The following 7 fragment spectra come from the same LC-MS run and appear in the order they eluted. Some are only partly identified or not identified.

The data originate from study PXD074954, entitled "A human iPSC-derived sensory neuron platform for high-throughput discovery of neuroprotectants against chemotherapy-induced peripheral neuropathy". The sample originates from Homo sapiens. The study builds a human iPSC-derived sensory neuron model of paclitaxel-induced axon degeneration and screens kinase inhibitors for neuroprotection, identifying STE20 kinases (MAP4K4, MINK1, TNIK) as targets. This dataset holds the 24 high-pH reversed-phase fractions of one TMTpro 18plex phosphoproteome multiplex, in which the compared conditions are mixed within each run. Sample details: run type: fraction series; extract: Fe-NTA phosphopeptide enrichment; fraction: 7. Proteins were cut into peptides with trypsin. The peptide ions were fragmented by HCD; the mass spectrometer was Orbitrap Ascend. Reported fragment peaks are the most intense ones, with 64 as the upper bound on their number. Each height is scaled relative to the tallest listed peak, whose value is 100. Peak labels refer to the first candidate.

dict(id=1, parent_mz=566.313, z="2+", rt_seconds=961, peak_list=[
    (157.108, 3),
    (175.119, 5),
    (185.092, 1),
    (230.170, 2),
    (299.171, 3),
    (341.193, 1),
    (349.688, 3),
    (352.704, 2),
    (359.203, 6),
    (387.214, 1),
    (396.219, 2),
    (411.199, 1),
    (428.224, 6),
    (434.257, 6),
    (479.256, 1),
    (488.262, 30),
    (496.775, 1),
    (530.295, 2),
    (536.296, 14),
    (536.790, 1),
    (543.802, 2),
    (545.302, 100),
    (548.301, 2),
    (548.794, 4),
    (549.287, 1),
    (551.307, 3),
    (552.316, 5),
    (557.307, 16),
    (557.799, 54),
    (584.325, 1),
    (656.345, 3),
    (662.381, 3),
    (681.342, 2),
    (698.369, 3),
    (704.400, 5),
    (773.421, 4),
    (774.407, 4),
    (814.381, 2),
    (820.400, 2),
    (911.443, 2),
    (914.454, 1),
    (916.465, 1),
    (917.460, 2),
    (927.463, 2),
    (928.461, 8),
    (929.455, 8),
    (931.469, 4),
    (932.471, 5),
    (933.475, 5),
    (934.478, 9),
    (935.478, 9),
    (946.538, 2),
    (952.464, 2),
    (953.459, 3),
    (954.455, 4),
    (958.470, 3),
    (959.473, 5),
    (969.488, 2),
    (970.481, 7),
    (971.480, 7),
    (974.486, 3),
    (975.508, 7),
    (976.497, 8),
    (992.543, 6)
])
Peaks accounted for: no ion series assigned
Best hit: none found
Measured neutral mass: 1130.611 Da

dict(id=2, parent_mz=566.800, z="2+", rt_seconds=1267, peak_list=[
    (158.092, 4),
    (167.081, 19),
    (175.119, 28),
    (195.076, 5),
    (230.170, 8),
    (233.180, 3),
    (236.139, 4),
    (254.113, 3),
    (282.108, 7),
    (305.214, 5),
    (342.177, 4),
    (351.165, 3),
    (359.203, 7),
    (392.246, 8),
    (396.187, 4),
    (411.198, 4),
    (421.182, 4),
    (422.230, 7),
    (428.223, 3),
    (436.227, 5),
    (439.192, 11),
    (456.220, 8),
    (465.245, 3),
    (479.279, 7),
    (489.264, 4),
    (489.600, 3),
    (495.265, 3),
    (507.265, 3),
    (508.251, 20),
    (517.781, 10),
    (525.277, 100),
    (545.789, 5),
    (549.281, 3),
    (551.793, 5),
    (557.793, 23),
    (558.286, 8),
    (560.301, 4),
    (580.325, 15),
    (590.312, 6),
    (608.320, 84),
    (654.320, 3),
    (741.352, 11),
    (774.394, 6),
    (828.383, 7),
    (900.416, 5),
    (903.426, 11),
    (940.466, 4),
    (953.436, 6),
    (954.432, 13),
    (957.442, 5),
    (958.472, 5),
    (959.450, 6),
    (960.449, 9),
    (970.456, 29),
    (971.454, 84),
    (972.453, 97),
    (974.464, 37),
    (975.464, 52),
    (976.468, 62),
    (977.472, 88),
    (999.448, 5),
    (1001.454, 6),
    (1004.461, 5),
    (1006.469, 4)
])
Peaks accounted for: {"y1": 175.119, "y3": 359.203, "y4": 428.223, "y5": 525.277, "y6": 654.320, "y7": 741.352, "b1": 392.246, "b2": 479.279, "b3": 608.320, "b5": 774.394, "b7": 958.472, "y1-NH3": 158.092, "y3-NH3": 342.177, "y4-NH3": 411.198, "y5-H2O": 507.265, "y5-NH3": 508.251, "b3-H2O": 590.312, "b7-H2O": 940.466, "a3": 580.325, "prec-H2O(2+)": 557.793, "prec-NH3(2+)": 558.286, "internal-S(-18.01)PS": 254.113, "internal-PS(-18.01)PS": 351.165, "cleaved tag": 305.214}
Best hit: (+304.21)-SSEPS(-18.01)PSR
Est. probability: 0.90
Molecular formula: C41[13C]7H78N12[15N]2O17
Monoisotopic mass: 1131.5845 Da
Bonds covered: 6 of 7
Protein's organism: Homo sapiens
Measured neutral mass: 1131.585 Da
Order taken from the database: P6-S7

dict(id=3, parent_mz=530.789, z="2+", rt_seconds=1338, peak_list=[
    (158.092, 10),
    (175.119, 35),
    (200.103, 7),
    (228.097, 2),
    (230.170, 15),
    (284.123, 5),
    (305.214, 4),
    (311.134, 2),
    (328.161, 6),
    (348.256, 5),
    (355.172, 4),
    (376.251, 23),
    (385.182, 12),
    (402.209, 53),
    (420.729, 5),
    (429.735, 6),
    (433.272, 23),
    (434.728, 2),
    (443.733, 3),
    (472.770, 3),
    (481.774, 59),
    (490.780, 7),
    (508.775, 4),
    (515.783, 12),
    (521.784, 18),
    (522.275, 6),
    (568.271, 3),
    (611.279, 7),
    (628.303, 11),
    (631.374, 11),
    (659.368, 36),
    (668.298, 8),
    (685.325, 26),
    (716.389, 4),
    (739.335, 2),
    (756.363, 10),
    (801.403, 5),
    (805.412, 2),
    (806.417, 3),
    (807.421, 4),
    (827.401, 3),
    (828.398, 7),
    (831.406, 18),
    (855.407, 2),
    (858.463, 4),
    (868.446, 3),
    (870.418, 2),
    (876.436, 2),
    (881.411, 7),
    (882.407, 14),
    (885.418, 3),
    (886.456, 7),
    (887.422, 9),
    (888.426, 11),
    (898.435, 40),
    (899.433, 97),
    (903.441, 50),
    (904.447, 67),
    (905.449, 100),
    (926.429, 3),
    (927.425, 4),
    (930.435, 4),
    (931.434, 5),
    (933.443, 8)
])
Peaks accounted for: {"y1": 175.119, "y4": 402.209, "y6": 628.303, "y7": 685.325, "b1": 376.251, "b2": 433.272, "b4": 659.368, "b5": 716.389, "b7": 886.456, "y1-NH3": 158.092, "y3-NH3": 328.161, "y4-NH3": 385.182, "y6-NH3": 611.279, "y7-NH3": 668.298, "b7-H2O": 868.446, "a1": 348.256, "a4": 631.374, "a7": 858.463, "prec-H2O(2+)": 521.784, "prec-NH3(2+)": 522.275, "internal-GS(-18.01)T": 228.097, "internal-GPE": 284.123, "cleaved tag": 305.214}
Best hit: (+304.21)-AGPEGS(-18.01)TR
Est. probability: 0.60
Next best: (+304.21)-AGPEGST(-18.01)R (0.30)
The fragments leave the site open.
Protein's organism: Homo sapiens
Measured neutral mass: 1059.563 Da

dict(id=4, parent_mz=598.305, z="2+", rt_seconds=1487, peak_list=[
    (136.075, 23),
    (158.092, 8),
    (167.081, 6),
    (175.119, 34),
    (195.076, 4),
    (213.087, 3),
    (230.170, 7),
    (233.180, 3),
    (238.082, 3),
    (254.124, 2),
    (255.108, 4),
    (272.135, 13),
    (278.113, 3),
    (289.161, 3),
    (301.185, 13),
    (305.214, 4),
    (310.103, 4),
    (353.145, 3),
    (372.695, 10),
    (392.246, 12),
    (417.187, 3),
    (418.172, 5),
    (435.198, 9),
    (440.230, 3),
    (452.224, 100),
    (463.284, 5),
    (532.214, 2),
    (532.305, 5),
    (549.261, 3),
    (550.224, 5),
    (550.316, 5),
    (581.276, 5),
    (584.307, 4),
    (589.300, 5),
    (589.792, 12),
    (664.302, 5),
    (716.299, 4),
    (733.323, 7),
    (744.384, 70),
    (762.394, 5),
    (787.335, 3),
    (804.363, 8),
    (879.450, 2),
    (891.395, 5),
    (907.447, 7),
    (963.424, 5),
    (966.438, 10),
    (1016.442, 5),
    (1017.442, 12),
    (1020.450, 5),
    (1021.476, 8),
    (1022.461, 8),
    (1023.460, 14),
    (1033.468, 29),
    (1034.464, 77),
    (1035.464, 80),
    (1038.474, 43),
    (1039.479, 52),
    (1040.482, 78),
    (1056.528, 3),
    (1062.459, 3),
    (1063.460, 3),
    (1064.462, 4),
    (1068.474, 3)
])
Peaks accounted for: {"y1": 175.119, "y2": 289.161, "y3": 452.224, "y5": 664.302, "y6": 733.323, "y7": 804.363, "b1": 392.246, "b2": 463.284, "b3": 532.305, "b5": 744.384, "b6": 907.447, "y1-NH3": 158.092, "y2-NH3": 272.135, "y3-NH3": 435.198, "y4-NH3": 550.224, "y6-NH3": 716.299, "y7-NH3": 787.335, "a6": 879.450, "prec-H2O(2+)": 589.300, "prec-NH3(2+)": 589.792, "internal-AS(-18.01)PD": 353.145, "Y immonium": 136.075, "cleaved tag": 305.214}
Best hit: (+304.21)-SAS(-18.01)PDYNR
Est. probability: 0.85
Next best: something else (0.15)
Molecular formula: C45[13C]7H79N13[15N]2O17
Monoisotopic mass: 1194.5954 Da
Bonds covered: 6 of 7
Protein's organism: Homo sapiens
Measured neutral mass: 1194.595 Da
Order taken from the database: P4-D5

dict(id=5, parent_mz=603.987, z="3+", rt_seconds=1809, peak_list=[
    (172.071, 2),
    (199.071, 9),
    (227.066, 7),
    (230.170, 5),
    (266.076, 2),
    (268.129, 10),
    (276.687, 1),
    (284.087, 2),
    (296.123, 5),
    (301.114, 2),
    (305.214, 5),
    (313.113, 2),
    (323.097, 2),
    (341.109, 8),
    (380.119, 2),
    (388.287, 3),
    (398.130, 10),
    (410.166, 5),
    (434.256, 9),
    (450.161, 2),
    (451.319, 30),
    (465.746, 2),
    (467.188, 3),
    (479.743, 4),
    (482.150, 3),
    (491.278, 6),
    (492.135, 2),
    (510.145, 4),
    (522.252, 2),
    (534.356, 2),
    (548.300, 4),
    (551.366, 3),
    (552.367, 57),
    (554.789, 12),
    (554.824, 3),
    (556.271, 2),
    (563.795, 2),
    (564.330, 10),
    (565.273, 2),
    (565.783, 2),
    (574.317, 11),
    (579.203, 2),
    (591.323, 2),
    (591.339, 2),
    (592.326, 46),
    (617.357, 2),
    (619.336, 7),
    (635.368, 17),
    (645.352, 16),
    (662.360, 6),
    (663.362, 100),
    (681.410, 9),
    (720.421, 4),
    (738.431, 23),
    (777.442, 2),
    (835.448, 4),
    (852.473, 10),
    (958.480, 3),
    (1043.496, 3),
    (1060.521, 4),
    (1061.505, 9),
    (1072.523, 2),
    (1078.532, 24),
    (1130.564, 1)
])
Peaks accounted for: no ion series assigned
Best hit: no confident match
Measured neutral mass: 1808.939 Da

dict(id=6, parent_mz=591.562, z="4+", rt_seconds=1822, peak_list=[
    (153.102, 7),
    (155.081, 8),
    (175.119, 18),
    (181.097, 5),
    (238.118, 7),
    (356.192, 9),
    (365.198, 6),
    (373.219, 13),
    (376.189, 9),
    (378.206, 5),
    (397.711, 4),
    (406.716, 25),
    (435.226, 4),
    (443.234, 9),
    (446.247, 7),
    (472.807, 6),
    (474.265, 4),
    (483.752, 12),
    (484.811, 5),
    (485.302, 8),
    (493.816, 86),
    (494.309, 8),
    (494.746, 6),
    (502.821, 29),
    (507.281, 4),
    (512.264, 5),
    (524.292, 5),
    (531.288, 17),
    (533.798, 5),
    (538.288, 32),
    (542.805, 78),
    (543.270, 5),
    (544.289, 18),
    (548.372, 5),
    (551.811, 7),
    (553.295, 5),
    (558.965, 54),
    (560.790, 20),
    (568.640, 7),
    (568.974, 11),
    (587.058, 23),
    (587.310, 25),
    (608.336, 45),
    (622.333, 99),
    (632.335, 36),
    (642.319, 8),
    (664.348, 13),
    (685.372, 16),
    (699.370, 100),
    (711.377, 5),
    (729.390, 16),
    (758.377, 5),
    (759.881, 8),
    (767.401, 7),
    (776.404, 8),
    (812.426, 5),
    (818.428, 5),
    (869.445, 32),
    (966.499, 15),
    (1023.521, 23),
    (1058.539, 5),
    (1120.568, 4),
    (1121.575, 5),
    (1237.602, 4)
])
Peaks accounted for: {"y1": 175.119, "y3": 373.219, "y4": 474.265, "y5": 531.288, "y6": 632.335, "y7": 729.390, "y7(2+)": 365.198, "y8": 812.426, "y8(2+)": 406.716, "y9": 869.445, "y9(2+)": 435.226, "y10": 966.499, "y10(2+)": 483.752, "y11": 1023.521, "y11(2+)": 512.264, "y12": 1120.568, "y12(2+)": 560.790, "b3": 664.348, "b5(2+)": 446.247, "b7(2+)": 538.288, "b9(2+)": 622.333, "b11(2+)": 699.370, "b13(2+)": 776.404, "y3-NH3": 356.192, "y7-H2O": 711.377, "y8-H2O(2+)": 397.711, "b7-NH3": 1058.539, "b13-H2O(2+)": 767.401, "prec-H2O(4+)": 587.058, "prec-NH3(4+)": 587.310, "internal-T(-18.01)P-CO": 153.102, "internal-PG": 155.081, "internal-T(-18.01)P": 181.097, "internal-PGT(-18.01)": 238.118, "y12 isotope": 1121.575}
Best hit: (+304.21)-TEEARPSPAPGPGT(-18.01)PTGTPTR
Est. probability: 0.90
Molecular formula: C95[13C]7H164N28[15N]2O34
Monoisotopic mass: 2362.2202 Da
Bonds covered: 14 of 20
Protein's organism: Homo sapiens
Measured neutral mass: 2362.219 Da
Order taken from the database: T1-E3, A4-R5, P6-S7, P8-A9, P19-T20

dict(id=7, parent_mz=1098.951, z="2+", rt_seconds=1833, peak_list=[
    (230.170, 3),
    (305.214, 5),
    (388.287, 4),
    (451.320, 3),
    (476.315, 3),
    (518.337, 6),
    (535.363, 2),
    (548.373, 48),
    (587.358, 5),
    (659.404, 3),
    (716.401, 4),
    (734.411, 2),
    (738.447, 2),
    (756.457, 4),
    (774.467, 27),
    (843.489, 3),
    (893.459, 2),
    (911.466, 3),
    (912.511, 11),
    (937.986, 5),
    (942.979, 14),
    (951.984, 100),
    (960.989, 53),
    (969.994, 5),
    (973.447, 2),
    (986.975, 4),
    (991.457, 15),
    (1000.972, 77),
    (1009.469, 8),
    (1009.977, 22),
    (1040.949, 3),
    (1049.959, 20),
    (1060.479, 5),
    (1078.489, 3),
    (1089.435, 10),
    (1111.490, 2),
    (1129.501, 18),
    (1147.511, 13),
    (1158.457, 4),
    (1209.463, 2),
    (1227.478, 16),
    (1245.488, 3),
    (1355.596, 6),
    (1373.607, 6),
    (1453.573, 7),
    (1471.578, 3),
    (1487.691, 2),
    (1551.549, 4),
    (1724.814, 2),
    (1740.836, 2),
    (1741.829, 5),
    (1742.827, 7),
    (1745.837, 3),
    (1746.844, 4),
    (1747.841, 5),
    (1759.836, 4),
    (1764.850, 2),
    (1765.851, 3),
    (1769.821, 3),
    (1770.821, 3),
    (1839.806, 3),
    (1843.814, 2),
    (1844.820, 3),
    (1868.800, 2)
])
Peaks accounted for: {"y1": 451.320, "y2": 548.373, "y4": 774.467, "b2": 518.337, "b6": 1089.435, "y3-H2O": 659.404, "y4-H2O": 756.457, "y5-H3PO4": 843.489, "b3-H3PO4": 587.358, "b4-H3PO4": 716.401, "b6-H3PO4": 991.457, "b7-H3PO4": 1158.457, "b10-H3PO4": 1551.549, "prec-H3PO4(2+)": 1049.959, "cleaved tag": 305.214}
Best hit: (+304.21)-GRS(+79.97)EC(+57.02)DS(+79.97)S(+79.97)PEPK(+304.21)
Est. probability: 0.95
Molecular formula: C68[13C]14H138N19[15N]4O38P3S
Monoisotopic mass: 2195.8858 Da
Bonds covered: 5 of 11
Protein's organism: Homo sapiens
Measured neutral mass: 2195.887 Da
Order taken from the database: G1-R2, S3-D6, P9-E10